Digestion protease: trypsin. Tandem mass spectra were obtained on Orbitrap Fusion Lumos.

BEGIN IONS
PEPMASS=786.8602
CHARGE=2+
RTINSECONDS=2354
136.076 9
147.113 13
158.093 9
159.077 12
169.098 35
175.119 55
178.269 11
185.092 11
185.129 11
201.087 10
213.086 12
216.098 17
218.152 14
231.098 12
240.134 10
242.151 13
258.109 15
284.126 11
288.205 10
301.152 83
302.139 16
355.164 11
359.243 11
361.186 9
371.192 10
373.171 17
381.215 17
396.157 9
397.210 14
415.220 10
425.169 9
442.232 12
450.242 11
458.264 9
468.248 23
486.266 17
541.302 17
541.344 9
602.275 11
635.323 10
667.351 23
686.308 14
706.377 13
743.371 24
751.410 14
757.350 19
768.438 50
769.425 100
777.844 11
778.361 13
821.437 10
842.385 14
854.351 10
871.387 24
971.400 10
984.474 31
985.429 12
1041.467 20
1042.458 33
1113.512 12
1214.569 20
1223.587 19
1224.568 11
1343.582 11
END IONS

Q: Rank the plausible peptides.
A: QTETELNANEMHR
Certainty: 99%

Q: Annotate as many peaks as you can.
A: y1 (175.119), y5 (686.308), y6 (757.350), y7 (871.387), y8 (984.474), y9 (1113.512), y10 (1214.569), y1-17 (158.093), y7-17 (854.351), b2-17 (213.086), precursor-18^2 (777.844)

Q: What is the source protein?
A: Uncharacterized protein (g.30992, A0A1B6GH00, Cuerna arida), residues 45 to 57.

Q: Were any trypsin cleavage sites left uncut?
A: No.

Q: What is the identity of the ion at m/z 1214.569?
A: Assignment for m/z 1214.569: y10, i.e. the last 10 residues (TELNANEMHR), charge 1+.

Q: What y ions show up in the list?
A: y1, y5, y6, y7, y8, y9 and y10.